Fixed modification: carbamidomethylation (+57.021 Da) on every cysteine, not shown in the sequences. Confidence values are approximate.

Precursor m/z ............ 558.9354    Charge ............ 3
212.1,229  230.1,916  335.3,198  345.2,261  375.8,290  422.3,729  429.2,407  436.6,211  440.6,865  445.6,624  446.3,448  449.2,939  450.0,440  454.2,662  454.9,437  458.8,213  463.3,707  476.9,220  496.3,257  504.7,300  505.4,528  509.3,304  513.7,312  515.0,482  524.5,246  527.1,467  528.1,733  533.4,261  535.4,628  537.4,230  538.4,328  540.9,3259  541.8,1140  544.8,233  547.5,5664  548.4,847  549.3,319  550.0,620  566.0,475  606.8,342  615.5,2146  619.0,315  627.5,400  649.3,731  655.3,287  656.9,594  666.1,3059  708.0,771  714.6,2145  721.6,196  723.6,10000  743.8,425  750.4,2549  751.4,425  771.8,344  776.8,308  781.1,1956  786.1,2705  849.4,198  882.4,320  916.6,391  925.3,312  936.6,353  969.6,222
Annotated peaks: 335.3 -> y3, 422.3 -> y4, 535.4 -> y5, 750.4 -> y7, 849.4 -> y8, 936.6 -> y9, 537.4 -> y10++, 566.0 -> y11++, 615.5 -> y12++, 666.1 -> y13++, 723.6 -> y14++, 781.1 -> y15++, 230.1 -> b2, 345.2 -> b3, 446.3 -> b4, 463.3 -> b9++, 627.5 -> b12++, 714.6 -> y14-H2O++, 212.1 -> b2-H2O, 429.2 -> b4-NH3, 751.4 -> y7 isotope
Candidates, best first:
1. NDDTVGHSVTNLSTSK, 99%
Matched intensity: 49% | Observed mass: 1673.784 Da | Order not fixed by the main ion series: T10-N11, T14-K16

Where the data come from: Source organism: Oryza sativa. Recorded for this sample: material: undifferentiated cultured cells; extract: tryptic digest. The enzyme used for digestion was trypsin. Instrument used: LTQ Orbitrap. Expect fragment mass errors of up to 0.5 m/z.